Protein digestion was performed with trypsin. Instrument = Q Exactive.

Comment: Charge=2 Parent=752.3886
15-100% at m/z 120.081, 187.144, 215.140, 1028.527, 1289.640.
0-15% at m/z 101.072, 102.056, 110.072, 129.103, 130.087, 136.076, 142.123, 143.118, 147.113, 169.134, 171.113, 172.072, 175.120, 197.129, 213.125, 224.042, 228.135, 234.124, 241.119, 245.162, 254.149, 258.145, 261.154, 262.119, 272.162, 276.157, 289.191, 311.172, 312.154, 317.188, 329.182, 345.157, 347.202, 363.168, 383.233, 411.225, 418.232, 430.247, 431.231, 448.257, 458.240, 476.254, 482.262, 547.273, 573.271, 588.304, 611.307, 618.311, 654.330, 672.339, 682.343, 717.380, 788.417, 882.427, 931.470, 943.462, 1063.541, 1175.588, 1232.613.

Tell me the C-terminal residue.
Lysine (K)

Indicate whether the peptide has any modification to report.
Yes. Mods: methylation on E7.

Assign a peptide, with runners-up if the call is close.
TIGGFPE[Methyl]AVAEAAEK (confidence 0.90)

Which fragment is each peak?
147.11	y1
276.16	y2
418.23	y4
547.27	y5
618.31	y6
717.38	y7
788.42	y8
931.47	y9
1028.53	y10
1175.59	y11
588.30	y11^2+
1232.61	y12
1289.64	y13
215.14	b2
272.16	b3
329.18	b4
476.25	b5
129.10	y1-H2O
130.09	y1-NH3
258.15	y2-H2O
197.13	b2-H2O
254.15	b3-H2O
311.17	b4-H2O
458.24	b5-H2O
187.14	a2
448.26	a5
143.12	int. IG-CO
171.11	int. IG
213.13	int. PE[Methyl]-CO
228.14	int. IGG
241.12	int. PE[Methyl]
262.12	int. GGF
312.15	int. PE[Methyl]A
411.23	int. PE[Methyl]AV
482.26	int. PE[Methyl]AVA
611.31	int. PE[Methyl]AVAE
102.06	imm E
120.08	imm F

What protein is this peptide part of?
Arginine--tRNA ligase (argS, P46906), residues 478 to 492.

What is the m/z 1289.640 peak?
It is y13 at m/z 1289.640: the last 13 residues (GGFPEAVAEAAEK), charge 1+.

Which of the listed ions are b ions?
b2, b3, b4 and b5.

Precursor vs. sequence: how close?
The error is +0.6 ppm relative to the theoretical m/z of 752.3881.